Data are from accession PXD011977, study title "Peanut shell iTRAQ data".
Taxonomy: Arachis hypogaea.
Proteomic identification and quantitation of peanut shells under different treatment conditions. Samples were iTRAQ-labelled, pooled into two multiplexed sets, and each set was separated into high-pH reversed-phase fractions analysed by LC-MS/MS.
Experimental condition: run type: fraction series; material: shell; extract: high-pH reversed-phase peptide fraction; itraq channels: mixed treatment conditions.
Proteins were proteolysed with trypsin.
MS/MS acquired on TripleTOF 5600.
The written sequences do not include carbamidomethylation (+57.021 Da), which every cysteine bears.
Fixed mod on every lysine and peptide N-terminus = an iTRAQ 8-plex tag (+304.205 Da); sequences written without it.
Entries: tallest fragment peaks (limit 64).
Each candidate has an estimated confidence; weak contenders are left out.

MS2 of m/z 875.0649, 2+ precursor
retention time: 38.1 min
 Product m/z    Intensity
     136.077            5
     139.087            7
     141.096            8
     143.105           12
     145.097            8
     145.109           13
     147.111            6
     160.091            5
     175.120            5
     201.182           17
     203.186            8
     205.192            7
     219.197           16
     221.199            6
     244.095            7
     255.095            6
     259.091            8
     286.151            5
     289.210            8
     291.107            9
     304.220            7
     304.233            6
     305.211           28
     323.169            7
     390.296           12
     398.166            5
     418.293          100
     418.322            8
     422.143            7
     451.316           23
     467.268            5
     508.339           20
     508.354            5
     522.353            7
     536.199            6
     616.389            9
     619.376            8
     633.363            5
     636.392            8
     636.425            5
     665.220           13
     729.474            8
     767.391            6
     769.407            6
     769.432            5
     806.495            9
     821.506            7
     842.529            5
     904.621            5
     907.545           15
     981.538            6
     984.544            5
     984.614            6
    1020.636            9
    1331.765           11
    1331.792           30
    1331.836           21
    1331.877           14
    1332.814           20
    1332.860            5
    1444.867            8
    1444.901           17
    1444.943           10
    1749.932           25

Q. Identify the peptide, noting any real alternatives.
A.
- LPTLLTGLQGK: 99%

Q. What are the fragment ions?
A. 451.316: y1; 508.339: y2; 636.392: y3; 806.495: y5; 907.545: y6; 1020.636: y7; 1331.836: y10; 418.293: b1; 616.389: b3; 729.474: b4; 619.376: y3-NH3; 390.296: a1; 305.211: whole tag

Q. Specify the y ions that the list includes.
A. y1, y2, y3, y5, y6, y7 and y10.

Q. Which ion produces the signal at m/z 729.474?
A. The ion at m/z 729.474 is b4, corresponding to the first 4 residues (LPTL), charge 1+.

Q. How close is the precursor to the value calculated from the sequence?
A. The error is +7.5 ppm, given a calculated m/z of 875.0583.